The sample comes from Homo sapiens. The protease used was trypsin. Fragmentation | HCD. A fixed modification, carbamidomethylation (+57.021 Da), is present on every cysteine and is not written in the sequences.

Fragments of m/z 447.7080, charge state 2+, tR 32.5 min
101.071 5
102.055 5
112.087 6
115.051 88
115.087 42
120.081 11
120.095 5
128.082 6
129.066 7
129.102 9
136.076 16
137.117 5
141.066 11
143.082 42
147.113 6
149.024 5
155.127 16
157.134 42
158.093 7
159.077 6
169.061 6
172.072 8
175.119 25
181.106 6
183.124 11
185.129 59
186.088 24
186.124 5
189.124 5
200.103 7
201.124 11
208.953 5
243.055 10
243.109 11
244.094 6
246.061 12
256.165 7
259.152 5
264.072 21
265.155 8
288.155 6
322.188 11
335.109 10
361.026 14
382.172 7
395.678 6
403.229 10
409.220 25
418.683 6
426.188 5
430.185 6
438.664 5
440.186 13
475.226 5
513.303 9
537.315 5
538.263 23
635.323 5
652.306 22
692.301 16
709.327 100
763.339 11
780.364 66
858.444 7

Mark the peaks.
175.119: y1 | 322.188: y2 | 409.220: y3 | 538.263: y4 | 652.306: y5 | 709.327: y6 | 780.364: y7 | 115.051: b1 | 186.088: b2 | 243.109: b3 | 692.301: y6-NH3 | 763.339: y7-NH3 | 382.172: y7-NH3^2 | 158.093: a2 | 101.071: int. AG-CO | 129.066: int. AG | 172.072: int. GN | 244.094: int. NE | 102.055: imm. E | 112.087: imm. R-NH3 | 120.081: imm. F

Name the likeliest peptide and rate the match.
[Carbamyl]-AAGNESFR
Assignment confidence: 99%

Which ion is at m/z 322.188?
m/z 322.188 is due to y2, that is, the last 2 residues (FR), charge 1+.

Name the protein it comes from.
Mitochondrial import receptor subunit TOM34 (TOMM34, Q15785), residues 14 to 21.